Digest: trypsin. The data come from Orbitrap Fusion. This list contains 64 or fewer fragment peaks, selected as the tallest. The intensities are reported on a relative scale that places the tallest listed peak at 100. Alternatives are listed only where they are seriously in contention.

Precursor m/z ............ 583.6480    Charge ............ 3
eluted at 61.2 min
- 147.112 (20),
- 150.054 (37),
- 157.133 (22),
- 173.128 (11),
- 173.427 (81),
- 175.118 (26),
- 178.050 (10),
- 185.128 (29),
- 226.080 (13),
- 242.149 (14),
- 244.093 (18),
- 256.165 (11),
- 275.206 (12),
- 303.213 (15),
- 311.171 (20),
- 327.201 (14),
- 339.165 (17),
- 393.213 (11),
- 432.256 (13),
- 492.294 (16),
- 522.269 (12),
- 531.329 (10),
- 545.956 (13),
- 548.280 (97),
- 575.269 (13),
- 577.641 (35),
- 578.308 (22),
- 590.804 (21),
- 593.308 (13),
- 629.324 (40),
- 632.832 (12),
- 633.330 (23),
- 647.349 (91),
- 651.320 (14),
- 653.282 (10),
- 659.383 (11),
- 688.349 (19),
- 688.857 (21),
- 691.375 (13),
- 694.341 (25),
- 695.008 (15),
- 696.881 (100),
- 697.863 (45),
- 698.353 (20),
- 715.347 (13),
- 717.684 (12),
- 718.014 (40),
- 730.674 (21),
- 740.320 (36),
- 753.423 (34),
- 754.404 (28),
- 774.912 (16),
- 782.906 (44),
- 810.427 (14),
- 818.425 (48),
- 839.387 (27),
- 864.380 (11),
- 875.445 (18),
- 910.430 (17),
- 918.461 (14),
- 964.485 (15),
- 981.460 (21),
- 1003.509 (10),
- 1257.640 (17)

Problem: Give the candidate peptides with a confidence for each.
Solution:
#1 IAGLHPELSGDQVEKR: 0.99

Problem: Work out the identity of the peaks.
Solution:
- a2, 157.133
- y1, 175.118
- b2, 185.128
- b3, 242.149
- y2, 303.213
- y3, 432.256
- b5, 492.294
- y4, 531.329
- y15³⁺, 545.956
- parent-H2O³⁺, 577.641
- y11²⁺, 629.324
- y5, 659.383
- b14-NH3²⁺, 715.347
- y14²⁺, 782.906
- y15²⁺, 818.425
- y8, 918.461
- y11, 1257.640
Likely co-fragmented peptide: LAAAVSADYER/2 at m/z 583.30, with b3 256.165, b4 327.201, y6 740.320, y7 839.387, y8 910.430, y9 981.460